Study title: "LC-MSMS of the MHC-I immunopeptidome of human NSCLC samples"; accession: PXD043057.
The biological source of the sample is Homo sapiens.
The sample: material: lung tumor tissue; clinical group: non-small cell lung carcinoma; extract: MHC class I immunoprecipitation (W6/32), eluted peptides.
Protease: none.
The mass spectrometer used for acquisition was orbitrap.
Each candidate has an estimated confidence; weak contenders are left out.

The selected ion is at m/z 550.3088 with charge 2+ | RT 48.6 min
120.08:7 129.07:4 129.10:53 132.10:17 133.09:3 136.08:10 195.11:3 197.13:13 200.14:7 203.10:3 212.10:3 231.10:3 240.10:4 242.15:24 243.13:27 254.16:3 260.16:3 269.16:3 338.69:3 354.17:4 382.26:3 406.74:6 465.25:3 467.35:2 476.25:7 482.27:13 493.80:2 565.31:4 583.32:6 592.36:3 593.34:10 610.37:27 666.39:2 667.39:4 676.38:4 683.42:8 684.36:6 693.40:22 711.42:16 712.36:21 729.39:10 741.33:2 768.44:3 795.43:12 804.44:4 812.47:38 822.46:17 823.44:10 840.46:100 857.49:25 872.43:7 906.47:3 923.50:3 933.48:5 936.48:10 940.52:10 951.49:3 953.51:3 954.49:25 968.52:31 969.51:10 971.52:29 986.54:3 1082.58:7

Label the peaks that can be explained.
132.10	y1 +L
260.16	y2 +Q
971.52	y8
382.26	b3 +KPR
610.37	b5 +LD
711.42	b6 +T
840.46	b7 +E
968.52	b8 +Q
242.15	y2-H2O
243.13	y2-NH3
953.51	y8-H2O
954.49	y8-NH3
592.36	b5-H2O
593.34	b5-NH3
693.40	b6-H2O
822.46	b7-H2O
823.44	b7-NH3
951.49	b8-NH3
476.25	b8-NH3++
683.42	a6
812.47	a7
940.52	a8
203.10	int(TE-CO)
231.10	int(TE)
254.16	int(PR)
482.27	int(PRLD)
583.32	int(PRLDT)
712.36	int(PRLDTE)

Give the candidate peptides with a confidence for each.
KPRLDTEQL
Posterior probability: 99%